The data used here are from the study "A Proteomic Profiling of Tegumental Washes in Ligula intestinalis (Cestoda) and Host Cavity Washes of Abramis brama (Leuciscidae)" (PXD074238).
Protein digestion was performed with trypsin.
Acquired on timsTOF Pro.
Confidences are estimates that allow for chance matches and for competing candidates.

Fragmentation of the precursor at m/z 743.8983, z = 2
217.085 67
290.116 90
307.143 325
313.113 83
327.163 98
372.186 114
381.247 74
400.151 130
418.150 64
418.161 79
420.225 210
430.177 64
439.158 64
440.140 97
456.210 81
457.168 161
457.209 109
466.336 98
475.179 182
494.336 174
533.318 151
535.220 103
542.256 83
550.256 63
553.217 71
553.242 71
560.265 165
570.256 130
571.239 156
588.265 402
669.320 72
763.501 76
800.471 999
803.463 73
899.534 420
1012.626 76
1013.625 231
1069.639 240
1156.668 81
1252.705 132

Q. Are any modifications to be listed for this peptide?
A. Yes, this peptide carries carbamidomethylation on C13.

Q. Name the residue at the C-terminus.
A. K (lysine).

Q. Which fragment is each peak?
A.
- 217.085: b2
- 290.116: y2-NH3
- 307.143: y2
- 313.113: b3-H2O
- 372.186: int(NSGL)
- 381.247: int(GPLL)
- 400.151: b4-H2O
- 418.161: b4
- 420.225: y3
- 457.168: b5-H2O
- 475.179: b5
- 533.318: y4
- 560.265: a6
- 570.256: b6-H2O
- 571.239: b6-NH3
- 588.265: b6
- 669.320: b7-H2O
- 800.471: y7
- 899.534: y8
- 1012.626: y9
- 1069.639: y10
- 1156.668: y11
- 1252.705: y12-H2O

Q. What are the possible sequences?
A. DTNSGLVGPLLIC(cam)K (0.99)

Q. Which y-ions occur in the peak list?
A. y2, y3, y4, y7, y8, y9, y10 and y11.

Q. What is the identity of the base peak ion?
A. Ion: y7. m/z: 800.471. Corresponds to the last 7 residues (GPLLICK), charge 1+.

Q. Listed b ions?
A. b2, b4, b5 and b6.

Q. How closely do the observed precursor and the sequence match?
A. The deviation from the calculated m/z of 743.9003 is -2.7 ppm.